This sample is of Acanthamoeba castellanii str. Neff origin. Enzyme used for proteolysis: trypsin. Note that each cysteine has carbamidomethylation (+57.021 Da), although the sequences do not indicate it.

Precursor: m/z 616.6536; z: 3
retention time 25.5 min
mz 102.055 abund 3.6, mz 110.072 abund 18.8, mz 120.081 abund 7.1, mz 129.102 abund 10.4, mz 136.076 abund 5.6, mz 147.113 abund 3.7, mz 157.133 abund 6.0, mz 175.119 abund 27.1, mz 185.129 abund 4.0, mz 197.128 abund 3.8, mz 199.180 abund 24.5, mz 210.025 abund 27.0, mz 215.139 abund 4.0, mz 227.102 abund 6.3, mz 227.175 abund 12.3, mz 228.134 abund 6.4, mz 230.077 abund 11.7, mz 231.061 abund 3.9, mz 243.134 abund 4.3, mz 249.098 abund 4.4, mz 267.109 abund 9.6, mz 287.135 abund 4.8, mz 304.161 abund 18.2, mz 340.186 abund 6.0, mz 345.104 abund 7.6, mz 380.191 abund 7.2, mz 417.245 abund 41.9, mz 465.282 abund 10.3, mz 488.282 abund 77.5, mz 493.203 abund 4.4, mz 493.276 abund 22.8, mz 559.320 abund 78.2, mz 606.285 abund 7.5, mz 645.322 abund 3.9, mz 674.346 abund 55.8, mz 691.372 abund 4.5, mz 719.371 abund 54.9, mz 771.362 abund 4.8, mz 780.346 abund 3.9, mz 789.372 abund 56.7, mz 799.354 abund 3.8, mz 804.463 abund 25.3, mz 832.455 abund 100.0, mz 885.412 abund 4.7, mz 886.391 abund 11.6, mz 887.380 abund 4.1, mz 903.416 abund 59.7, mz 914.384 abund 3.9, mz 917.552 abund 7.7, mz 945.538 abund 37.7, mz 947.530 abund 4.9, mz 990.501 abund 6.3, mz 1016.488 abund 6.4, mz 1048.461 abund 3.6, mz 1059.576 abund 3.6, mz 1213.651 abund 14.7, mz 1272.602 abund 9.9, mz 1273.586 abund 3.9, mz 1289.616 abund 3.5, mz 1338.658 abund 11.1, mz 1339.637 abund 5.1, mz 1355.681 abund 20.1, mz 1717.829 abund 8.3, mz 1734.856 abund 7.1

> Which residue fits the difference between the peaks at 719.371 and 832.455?
The residue mass of leucine or isoleucine (L/I) is 113.084, which matches the gap of 113.084.

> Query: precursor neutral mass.
It comes to 1846.939 Da, via (m/z − 1.00728) × 3.

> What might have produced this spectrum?
ILEHPELLNDDAAIER (very strong, 99%)

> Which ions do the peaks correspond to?
  175.119 y1
  304.161 y2
  417.245 y3
  488.282 y4
  559.320 y5
  674.346 y6
  789.372 y7
  903.416 y8
  1355.681 y12
  1734.856 y15
  227.175 b2
  493.276 b4
  719.371 b6
  832.455 b7
  945.538 b8
  1059.576 b9
  645.322 b11^2
  287.135 y2-NH3
  771.362 y7-H2O
  885.412 y8-H2O
  886.391 y8-NH3
  1338.658 y12-NH3
  1717.829 y15-NH3
  1272.602 b11-NH3
  199.180 a2
  465.282 a4
  691.372 a6
  804.463 a7
  157.133 AI-CO internal
  185.129 AI internal
  215.139 LE-CO internal
  227.102 PE internal
  228.134 LN internal
  230.077 ND internal
  231.061 DD internal
  243.134 LE internal
  249.098 EH-H2O internal
  267.109 EH internal
  340.186 PEL internal
  345.104 NDD internal
  380.191 LEH internal
  493.203 EHPE internal
  102.055 immonium E
  110.072 immonium H

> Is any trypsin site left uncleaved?
No, none.

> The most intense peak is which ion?
The peak at m/z 832.455 is the ion b7, which here means the first 7 residues (ILEHPEL), charge 1+.